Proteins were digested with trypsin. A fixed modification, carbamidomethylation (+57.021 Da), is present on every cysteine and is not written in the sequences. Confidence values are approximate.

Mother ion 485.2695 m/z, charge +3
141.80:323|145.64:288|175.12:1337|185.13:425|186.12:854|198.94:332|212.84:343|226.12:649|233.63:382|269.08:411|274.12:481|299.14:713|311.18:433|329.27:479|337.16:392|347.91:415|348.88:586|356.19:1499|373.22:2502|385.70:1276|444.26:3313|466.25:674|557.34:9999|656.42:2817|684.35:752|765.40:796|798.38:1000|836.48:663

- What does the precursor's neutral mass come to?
  M = (m/z − 1.00728) × 3 = 1452.787 Da.

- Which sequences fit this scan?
  GKNPQCLVLAPTR
Certainty: firm
Competing matches: none found

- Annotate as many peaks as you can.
  y5 = 557.34, y4 = 444.26, y6 = 656.42, y3 = 373.22, y3-NH3 = 356.19, y1 = 175.12, b7 = 798.38, b2 = 186.12, int PQ = 226.12, int CL = 274.12, int LA = 185.13